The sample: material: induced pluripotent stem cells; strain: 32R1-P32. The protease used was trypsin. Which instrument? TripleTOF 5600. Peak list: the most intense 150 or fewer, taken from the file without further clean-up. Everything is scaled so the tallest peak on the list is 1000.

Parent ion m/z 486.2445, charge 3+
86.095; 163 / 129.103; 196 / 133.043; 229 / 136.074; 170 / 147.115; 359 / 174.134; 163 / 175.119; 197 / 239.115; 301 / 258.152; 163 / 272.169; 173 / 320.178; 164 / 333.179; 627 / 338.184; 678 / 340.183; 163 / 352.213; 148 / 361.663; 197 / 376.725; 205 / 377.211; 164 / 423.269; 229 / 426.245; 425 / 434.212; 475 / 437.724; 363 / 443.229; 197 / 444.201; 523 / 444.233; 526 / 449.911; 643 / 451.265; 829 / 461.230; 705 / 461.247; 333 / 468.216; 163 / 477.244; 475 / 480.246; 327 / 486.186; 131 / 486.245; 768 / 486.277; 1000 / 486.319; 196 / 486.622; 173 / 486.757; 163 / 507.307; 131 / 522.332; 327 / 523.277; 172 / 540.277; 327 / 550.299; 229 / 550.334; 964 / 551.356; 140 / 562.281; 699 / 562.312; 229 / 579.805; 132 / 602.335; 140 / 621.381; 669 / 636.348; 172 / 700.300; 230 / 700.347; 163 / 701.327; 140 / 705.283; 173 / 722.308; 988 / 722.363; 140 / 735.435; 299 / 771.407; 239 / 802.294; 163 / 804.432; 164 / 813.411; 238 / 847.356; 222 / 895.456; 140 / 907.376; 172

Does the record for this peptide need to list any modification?
Yes, the peptide carries carbamidomethylation on C8.

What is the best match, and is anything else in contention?
VTHLVANC(+57.02)TQGEK
Chance of being right: 0.99

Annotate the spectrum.
y6 at 722.308, b5 at 550.334, b4 at 451.265, precursor^3 at 486.245, y4 at 461.230, y5 at 562.281, b3 at 338.184, b6 at 621.381, y3 at 333.179, y4-NH3 at 444.201, y1 at 147.115, precursor-H2O^3 at 480.246, int(TH) at 239.115, immonium C(cam) at 133.043, y6^2 at 361.663, y4-H2O at 443.229, y1-H2O at 129.103, y6-NH3 at 705.283, y8 at 907.376, b3-H2O at 320.178, immonium L/I at 86.095, b8 at 895.456

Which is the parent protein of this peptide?
Protein ECT2 (ECT2, Q9H8V3), residues 214 to 226.